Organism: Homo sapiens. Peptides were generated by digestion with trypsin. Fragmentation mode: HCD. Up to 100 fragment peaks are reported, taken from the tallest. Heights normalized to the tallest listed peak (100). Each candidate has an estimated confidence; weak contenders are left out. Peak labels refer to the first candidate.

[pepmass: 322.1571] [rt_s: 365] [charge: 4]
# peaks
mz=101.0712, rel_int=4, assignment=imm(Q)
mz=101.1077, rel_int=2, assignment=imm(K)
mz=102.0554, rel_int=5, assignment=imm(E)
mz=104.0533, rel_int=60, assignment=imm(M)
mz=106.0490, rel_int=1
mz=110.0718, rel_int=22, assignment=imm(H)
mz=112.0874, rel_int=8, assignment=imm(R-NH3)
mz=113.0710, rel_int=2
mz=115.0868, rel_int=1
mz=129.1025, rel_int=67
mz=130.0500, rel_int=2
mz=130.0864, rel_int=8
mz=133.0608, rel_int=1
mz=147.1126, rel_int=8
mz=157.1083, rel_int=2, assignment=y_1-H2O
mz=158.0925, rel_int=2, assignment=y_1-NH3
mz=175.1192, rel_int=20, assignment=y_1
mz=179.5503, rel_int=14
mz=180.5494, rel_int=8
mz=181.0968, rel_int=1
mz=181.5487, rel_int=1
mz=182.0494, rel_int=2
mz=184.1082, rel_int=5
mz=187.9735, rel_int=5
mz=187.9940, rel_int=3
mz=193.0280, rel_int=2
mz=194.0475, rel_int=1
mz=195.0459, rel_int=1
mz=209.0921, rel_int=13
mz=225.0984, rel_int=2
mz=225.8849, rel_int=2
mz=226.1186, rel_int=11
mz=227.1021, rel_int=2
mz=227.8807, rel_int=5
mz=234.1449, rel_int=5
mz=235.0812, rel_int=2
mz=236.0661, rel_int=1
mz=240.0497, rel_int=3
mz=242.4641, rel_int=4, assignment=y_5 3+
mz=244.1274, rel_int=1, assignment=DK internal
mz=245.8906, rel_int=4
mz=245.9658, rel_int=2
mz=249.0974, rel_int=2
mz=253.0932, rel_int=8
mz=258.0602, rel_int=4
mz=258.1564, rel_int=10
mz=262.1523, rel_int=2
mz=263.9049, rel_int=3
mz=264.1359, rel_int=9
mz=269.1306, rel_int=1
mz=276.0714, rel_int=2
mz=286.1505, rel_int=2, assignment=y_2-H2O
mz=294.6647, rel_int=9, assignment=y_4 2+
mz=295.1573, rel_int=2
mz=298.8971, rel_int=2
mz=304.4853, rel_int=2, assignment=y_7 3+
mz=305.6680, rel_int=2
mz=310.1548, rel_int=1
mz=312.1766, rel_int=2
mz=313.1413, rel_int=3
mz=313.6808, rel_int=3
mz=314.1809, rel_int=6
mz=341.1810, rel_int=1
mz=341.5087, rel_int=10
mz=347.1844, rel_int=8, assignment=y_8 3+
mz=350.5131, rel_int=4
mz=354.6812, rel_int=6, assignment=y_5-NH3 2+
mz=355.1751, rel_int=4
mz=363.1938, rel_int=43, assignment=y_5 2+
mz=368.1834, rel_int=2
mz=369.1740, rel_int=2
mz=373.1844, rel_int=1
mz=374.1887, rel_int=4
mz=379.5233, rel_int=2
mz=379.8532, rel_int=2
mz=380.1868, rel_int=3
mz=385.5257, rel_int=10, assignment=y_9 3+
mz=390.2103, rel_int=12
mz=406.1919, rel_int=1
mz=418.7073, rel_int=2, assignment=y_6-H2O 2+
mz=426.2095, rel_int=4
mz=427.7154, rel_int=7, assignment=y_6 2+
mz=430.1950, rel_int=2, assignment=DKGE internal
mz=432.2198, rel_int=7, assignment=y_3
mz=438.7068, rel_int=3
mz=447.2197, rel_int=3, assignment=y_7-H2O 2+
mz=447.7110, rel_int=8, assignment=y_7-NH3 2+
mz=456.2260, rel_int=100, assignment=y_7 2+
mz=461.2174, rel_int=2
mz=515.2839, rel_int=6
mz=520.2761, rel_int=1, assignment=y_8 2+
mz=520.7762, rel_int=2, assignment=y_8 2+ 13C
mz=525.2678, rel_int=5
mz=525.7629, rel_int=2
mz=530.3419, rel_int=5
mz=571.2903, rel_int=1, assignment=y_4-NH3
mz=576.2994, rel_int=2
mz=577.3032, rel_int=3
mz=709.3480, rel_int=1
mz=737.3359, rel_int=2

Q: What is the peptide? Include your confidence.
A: MDKGEHRQER
Match confidence: confident

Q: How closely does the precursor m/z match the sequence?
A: The mass error is 0.0 ppm, as the calculated m/z is 322.1571.

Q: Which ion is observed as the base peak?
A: The ion y_7 2+ gives the peak at m/z 456.2260; it corresponds to the last 7 residues (GEHRQER), charge 2+.